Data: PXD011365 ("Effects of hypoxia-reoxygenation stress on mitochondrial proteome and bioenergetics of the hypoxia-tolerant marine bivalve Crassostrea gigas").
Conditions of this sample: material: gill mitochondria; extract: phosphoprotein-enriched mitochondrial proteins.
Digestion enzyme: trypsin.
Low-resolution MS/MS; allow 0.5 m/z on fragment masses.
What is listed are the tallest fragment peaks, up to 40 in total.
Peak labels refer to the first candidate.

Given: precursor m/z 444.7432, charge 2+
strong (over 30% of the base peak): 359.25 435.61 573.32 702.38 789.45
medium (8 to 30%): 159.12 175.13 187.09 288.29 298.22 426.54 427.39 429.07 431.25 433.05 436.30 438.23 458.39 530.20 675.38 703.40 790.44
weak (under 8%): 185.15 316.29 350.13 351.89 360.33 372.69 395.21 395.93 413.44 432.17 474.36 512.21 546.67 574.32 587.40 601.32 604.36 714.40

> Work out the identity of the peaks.
| m/z | ion |
|---|---|
| 159.12 | a2+ |
| 175.13 | y1+ |
| 187.09 | b2+ |
| 288.29 | y2+ |
| 298.22 | b3-H2O+ |
| 316.29 | b3+ |
| 351.89 | y6++ |
| 359.25 | y3+ |
| 360.33 | y3+ isotope |
| 395.21 | y7++ |
| 431.25 | b4+ |
| 432.17 | b4+ isotope |
| 435.61 | p-H2O++ |
| 458.39 | y4+ |
| 512.21 | b5-H2O+ |
| 530.20 | b5+ |
| 573.32 | y5+ |
| 574.32 | y5+ isotope |
| 601.32 | b6+ |
| 702.38 | y6+ |
| 703.40 | y6+ isotope |
| 714.40 | b7+ |
| 789.45 | y7+ |
| 790.44 | y7+ isotope |

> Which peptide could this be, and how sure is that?
VSEDVALR
Reliability: high, 99%
Not ruled out: nothing close

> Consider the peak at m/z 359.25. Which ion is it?
m/z 359.25 corresponds to y3+, i.e. the last 3 residues (ALR), charge 1+.

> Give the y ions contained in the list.
y1, y2, y3, y4, y5, y6 and y7.

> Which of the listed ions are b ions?
b2, b3, b4, b5, b6 and b7.